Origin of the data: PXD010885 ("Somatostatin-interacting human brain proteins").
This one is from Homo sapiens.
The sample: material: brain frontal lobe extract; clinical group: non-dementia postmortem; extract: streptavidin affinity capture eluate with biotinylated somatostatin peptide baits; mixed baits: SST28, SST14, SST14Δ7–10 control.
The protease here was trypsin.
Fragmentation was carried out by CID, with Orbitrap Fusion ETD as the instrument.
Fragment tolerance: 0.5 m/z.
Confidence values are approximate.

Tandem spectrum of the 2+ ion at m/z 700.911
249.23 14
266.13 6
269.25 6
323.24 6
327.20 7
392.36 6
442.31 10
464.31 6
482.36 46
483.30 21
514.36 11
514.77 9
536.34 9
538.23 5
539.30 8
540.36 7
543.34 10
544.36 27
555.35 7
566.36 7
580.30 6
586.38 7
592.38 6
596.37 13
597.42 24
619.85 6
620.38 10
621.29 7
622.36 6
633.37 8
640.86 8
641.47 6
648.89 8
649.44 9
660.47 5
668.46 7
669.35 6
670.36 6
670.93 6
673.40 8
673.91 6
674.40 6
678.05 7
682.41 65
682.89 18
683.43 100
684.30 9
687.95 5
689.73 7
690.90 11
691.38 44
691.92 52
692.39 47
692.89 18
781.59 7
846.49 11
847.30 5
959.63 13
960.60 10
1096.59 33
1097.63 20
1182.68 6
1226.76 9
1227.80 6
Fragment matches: 691.92 -> p-H2O++, 959.63 -> y9, 846.49 -> y8, 442.31 -> b1, 960.60 -> y9 isotope, 620.38 -> y6, 1226.76 -> b9, 781.59 -> b4, 668.46 -> b3, 555.35 -> b2, 1227.80 -> b9 isotope, 464.31 -> y4, 847.30 -> y8 isotope
Peptide candidates:
- [iTRAQ8plex]-HLLIGVSSDR	98%
Explained intensity: 17%; From protein: ATP synthase F(1) complex subunit gamma, mitochondrial (ATP5F1C, P36542); Protein positions: 91-100; Residues the ladder does not order: G5-V6, S7-D9